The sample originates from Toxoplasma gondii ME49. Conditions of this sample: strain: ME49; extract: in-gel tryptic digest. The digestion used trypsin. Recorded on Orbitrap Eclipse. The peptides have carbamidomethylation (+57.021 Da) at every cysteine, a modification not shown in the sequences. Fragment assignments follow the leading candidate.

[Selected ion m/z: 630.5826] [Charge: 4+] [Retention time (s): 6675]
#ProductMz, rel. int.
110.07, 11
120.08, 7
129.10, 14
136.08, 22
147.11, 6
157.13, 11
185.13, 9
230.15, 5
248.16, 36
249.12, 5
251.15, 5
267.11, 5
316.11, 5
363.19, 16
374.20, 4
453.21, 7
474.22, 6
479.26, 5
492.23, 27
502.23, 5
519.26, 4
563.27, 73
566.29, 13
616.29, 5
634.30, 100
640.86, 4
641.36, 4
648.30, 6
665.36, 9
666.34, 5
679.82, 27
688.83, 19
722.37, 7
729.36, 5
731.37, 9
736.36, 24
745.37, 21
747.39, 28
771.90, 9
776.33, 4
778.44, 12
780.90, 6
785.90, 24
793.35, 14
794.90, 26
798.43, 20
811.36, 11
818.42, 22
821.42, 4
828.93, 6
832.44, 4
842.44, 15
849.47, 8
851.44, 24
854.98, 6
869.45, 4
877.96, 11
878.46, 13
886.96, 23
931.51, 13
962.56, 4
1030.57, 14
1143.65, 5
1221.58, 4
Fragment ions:
- 147.11: y1
- 248.16: y2
- 363.19: y3
- 492.23: y4
- 563.27: y5
- 634.30: y6
- 747.39: y7
- 374.20: y7^2
- 818.42: y8
- 931.51: y9
- 1030.57: y10
- 1143.65: y11
- 640.86: y12^2
- 798.43: y15^2
- 854.98: y16^2
- 648.30: b5
- 811.36: b6
- 688.83: b11^2
- 745.37: b12^2
- 794.90: b13^2
- 851.44: b14^2
- 886.96: b15^2
- 129.10: y1-18
- 230.15: y2-18
- 474.22: y4-18
- 616.29: y6-18
- 502.23: b4-18
- 793.35: b6-18
- 1221.58: b10-18
- 679.82: b11-18^2
- 736.36: b12-18^2
- 785.90: b13-18^2
- 842.44: b14-18^2
- 877.96: b15-18^2
- 249.12: a2
- 157.13: internal-LA-28
- 185.13: internal-LA
- 251.15: internal-HL
- 267.11: internal-EH
- 316.11: internal-AED
- 453.21: internal-SVEH
- 479.26: internal-VEHL
- 519.26: internal-FKDQ
- 110.07: Imm-H
- 120.08: Imm-F
- 136.08: Imm-Y
- 641.36: y12^2+i
- 878.46: b15-18^2+i
Top hit: EFKDQYLSVEHLVLALAAEDTK
Match probability: 99%
Mods: none
Bond coverage: 15 of 21
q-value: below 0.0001
Protein: ClpB, putative (TGME49_275690, S8FDW1)
Protein positions: 246-267
Taxon: Toxoplasma gondii
Neutral mass: 2518.301 Da